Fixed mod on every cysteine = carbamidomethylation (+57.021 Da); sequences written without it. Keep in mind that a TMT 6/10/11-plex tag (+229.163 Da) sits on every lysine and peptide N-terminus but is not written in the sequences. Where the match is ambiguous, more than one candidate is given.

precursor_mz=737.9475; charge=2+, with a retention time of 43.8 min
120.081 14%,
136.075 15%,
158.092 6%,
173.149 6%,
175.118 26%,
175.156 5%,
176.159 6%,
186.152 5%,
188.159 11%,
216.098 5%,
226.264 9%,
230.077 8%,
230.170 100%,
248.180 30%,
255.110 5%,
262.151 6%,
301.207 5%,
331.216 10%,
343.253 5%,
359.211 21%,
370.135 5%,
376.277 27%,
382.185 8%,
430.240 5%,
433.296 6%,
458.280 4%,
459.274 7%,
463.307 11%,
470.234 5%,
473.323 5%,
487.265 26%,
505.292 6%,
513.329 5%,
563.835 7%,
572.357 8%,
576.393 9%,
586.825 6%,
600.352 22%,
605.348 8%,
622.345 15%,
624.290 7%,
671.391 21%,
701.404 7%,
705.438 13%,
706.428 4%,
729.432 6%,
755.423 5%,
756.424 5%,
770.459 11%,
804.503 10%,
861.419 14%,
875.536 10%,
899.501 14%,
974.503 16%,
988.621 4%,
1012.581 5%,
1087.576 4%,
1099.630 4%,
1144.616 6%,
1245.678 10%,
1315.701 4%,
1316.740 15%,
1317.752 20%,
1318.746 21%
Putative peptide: EQLAVELSK
Probability: 0.99
PTMs: only the fixed ones
Chemical formula: C60[13C]8H117N13[15N]2O20
Error: -0.3 ppm
Bond coverage: 8 of 8
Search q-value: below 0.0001
Protein match: A-kinase anchor protein 9 (AKAP9, Q99996)
Protein's organism: Homo sapiens
Residues whose order the peaks leave open: none
Peaks accounted for:
120.081 14% none,
136.075 15% none,
158.092 6% none,
173.149 6% none,
175.118 26% none,
175.156 5% none,
176.159 6% none,
186.152 5% none,
188.159 11% none,
216.098 5% none,
226.264 9% none,
230.077 8% none,
230.170 100% whole tag,
248.180 30% none,
255.110 5% none,
262.151 6% none,
301.207 5% none,
331.216 10% a1,
343.253 5% none,
359.211 21% b1,
370.135 5% none,
376.277 27% y1,
382.185 8% none,
430.240 5% none,
433.296 6% none,
458.280 4% none,
459.274 7% a2,
463.307 11% y2,
470.234 5% none,
473.323 5% none,
487.265 26% b2,
505.292 6% none,
513.329 5% none,
563.835 7% none,
572.357 8% a3,
576.393 9% y3,
586.825 6% none,
600.352 22% b3,
605.348 8% none,
622.345 15% none,
624.290 7% none,
671.391 21% b4,
701.404 7% none,
705.438 13% y4,
706.428 4% none,
729.432 6% p-17^2,
755.423 5% none,
756.424 5% none,
770.459 11% b5,
804.503 10% y5,
861.419 14% none,
875.536 10% y6,
899.501 14% b6,
974.503 16% none,
988.621 4% y7,
1012.581 5% b7,
1087.576 4% none,
1099.630 4% b8,
1144.616 6% none,
1245.678 10% none,
1315.701 4% none,
1316.740 15% none,
1317.752 20% none,
1318.746 21% none

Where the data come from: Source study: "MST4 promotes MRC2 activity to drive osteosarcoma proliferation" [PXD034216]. The sample material stems from Homo sapiens. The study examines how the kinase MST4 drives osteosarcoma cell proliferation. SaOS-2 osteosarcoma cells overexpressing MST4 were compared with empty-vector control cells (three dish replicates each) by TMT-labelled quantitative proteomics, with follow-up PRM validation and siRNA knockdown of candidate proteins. Enzymatic digestion was performed using trypsin. MS/MS on Orbitrap Fusion, fragmentation by HCD.